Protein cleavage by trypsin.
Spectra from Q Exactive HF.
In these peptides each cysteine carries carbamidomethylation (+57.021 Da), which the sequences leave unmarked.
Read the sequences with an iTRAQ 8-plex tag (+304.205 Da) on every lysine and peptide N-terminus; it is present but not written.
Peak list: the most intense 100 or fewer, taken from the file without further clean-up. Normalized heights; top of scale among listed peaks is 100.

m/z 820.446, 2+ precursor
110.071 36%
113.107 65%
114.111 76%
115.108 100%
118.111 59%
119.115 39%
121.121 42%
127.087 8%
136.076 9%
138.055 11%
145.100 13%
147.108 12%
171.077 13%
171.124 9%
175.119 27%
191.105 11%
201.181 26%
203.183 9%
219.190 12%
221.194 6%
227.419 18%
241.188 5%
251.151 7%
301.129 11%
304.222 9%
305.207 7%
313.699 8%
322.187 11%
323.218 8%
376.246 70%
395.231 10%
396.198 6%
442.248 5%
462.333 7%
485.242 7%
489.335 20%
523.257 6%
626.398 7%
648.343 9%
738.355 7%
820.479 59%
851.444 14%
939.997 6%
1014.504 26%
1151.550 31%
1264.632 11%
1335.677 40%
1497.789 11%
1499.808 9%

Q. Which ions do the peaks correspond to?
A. 110.071 immonium H; 113.107 reporter; 114.111 reporter; 115.108 reporter; 118.111 reporter; 119.115 reporter; 121.121 reporter; 136.076 immonium Y; 175.119 y1; 251.151 internal IH; 301.129 internal HY; 376.246 b1; 489.335 b2; 523.257 y4; 626.398 b3; 738.355 y6; 851.444 y7; 1014.504 y8; 1151.550 y9; 1264.632 y10

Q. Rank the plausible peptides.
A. AIHYLNTGYQR
Probability: 99%